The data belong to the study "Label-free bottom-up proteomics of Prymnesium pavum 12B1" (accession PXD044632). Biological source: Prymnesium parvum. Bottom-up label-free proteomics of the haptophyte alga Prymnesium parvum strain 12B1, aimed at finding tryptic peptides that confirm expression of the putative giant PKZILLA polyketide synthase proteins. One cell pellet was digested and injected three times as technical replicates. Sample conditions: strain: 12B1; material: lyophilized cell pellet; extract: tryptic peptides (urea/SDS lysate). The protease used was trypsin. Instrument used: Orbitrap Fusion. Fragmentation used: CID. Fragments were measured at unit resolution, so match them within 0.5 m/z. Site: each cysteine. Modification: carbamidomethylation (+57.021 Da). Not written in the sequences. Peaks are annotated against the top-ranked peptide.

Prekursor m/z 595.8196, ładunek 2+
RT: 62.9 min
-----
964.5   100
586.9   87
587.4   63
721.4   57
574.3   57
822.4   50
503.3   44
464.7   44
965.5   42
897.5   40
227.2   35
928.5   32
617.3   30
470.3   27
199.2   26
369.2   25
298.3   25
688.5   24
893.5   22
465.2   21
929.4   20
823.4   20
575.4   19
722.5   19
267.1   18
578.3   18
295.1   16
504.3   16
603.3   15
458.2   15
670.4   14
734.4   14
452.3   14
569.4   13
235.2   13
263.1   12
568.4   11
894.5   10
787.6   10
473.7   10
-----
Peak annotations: y5 (503.3); y6 +A (574.3); y7 +F (721.4); y8 +T (822.4); y9 +A (893.5); y10 +A (964.5); b2 +LI (227.2); b3 +A (298.3); b4 +A (369.2); b5 +T (470.3); b6 +F (617.3); b7 +A (688.5); b5-18 (452.3); b7-18 (670.4); a2 (199.2); parent-18(2+) (586.9); y5 iso1 (504.3); y6 iso1 (575.4); y7 iso1 (722.5); y8 iso1 (823.4); y9 iso1 (894.5); y10 iso1 (965.5)
Peptide: LIAATFAPDGSK - confident
Modified residues: none; Elemental formula: C54H87N13O17; Precursor error: -8.1 ppm; Taxon: Prymnesium parvum